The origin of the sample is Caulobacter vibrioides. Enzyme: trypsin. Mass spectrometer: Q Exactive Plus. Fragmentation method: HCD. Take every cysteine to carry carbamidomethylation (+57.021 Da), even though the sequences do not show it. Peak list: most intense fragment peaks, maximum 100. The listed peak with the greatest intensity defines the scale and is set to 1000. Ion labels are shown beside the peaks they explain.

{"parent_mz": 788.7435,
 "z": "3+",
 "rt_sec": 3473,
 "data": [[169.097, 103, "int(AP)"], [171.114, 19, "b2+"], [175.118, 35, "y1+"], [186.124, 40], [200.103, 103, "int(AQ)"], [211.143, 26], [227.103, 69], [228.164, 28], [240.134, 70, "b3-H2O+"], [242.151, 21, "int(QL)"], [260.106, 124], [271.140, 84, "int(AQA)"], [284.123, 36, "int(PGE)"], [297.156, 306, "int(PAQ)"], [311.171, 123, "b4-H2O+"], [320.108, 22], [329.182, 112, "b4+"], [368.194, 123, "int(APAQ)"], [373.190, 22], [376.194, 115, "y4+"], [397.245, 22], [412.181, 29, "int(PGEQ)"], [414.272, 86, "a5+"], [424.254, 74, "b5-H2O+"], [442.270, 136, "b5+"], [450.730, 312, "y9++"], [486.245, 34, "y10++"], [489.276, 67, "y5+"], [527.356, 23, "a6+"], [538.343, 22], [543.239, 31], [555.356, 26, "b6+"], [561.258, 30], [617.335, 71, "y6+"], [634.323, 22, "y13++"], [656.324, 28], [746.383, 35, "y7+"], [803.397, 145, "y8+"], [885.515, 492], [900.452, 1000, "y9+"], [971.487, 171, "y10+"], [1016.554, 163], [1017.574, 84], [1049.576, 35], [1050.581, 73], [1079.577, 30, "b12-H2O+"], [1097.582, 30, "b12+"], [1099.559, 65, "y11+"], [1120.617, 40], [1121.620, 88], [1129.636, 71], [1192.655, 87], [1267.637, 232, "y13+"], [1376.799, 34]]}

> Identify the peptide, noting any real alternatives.
1. GLSALLGEVDAAPAQAPGEQLGGSR: 99%

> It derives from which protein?
Chromosome-partitioning protein ParB (parB, B8GW30), residues 21 to 45.